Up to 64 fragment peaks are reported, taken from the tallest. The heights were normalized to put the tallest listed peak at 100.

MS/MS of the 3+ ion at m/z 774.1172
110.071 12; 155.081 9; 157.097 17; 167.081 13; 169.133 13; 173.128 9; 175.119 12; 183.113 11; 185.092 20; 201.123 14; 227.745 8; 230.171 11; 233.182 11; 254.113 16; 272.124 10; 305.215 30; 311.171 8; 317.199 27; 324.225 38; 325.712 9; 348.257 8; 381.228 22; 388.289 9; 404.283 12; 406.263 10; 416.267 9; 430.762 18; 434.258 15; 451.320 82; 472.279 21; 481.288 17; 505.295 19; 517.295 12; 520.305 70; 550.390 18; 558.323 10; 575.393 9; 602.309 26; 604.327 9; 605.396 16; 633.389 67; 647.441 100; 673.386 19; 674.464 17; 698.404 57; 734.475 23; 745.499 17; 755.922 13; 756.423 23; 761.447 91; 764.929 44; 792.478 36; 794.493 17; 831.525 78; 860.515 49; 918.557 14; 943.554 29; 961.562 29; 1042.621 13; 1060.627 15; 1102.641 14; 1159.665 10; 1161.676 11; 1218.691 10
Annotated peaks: 451.32 y1 +K(+304.21) | 550.39 y2 +V | 647.44 y3 +P | 324.23 y3++ | 734.48 y4 +S | 831.53 y5 +P | 416.27 y5++ | 918.56 y6 +S | 1102.64 y8 +PS | 1159.67 y9 +G | 406.26 b1 +(+304.21)-T | 520.31 b2 +N | 633.39 b3 +I | 761.45 b4 +Q | 860.52 b5 +V | 961.56 b6 +T | 1060.63 b7 +V | 1161.68 b8 +T | 1218.69 b9 +G | 943.55 b6-H2O | 1042.62 b7-H2O | 605.40 a3 | 155.08 int. GP | 157.10 int. PS-CO | 167.08 int. PS-H2O | 173.13 int. VT-CO | 183.11 int. VT-H2O | 185.09 int. PS | 201.12 int. VT | 254.11 int. PSS-H2O | 272.12 int. PSS | 305.22 cleaved tag
Candidate peptides:
  (+304.21)-TNIQVTVTGPSSPSPVK(+304.21) [confident, 99%]
PTMs: a TMTpro tag on the N-terminus and a TMTpro tag on K17
Molecular formula: C90[13C]14H176N22[15N]4O32
Share of listed intensity explained: 63%
Cleavages seen: 15 of 16
From protein: CD109 antigen (CD109, Q6YHK3)
Organism: Homo sapiens
Order not shown by the fragments: P10-S11

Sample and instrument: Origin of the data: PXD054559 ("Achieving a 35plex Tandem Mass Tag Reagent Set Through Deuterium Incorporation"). Sample: Homo sapiens. Recorded for this sample: material: cells. Enzymatic digestion was performed using trypsin. The fragments were produced by HCD.